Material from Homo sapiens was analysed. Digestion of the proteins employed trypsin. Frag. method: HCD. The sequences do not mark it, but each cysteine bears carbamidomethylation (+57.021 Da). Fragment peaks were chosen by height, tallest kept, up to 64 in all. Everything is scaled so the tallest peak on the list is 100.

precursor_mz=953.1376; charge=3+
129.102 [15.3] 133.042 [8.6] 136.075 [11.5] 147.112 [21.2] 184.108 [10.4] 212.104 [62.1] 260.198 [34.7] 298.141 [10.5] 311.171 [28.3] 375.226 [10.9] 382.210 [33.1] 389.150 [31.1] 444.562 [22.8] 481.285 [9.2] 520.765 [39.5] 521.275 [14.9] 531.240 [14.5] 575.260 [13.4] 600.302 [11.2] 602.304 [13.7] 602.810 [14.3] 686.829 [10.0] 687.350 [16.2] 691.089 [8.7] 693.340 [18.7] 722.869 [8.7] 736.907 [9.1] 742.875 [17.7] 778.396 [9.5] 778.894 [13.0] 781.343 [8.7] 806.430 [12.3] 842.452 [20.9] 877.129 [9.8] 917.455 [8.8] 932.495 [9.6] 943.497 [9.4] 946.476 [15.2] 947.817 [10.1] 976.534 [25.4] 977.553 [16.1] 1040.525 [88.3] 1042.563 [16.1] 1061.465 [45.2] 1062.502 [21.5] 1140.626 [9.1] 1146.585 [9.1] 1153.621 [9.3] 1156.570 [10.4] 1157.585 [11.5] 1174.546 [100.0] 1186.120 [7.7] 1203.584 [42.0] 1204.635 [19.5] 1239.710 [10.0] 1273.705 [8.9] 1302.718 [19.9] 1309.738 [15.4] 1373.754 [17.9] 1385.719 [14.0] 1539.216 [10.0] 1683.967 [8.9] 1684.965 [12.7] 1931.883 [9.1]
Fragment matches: {"y1": 147.112, "y2": 260.198, "y3": 375.226, "y9": 1040.525, "y9++": 520.765, "y10": 1203.584, "y10++": 602.304, "y12++": 687.350, "b3": 389.150, "b9": 1061.465, "b9++": 531.240, "b10": 1174.546, "y1-H2O": 129.102, "internal PNV": 311.171, "internal PNVA": 382.210, "imm C(cam)": 133.042, "imm Y": 136.075, "y10++ M+1": 602.810}
Top candidate: IDCVSKNEDIPNVAVYPHNGM[+15.9949]IDLK
Probability: 0.90
Calculated mass: 2856.3786 Da; Backbone bonds with an ion: 9 of 24; Protein's organism: Homo sapiens; Precursor neutral mass: 2856.391 Da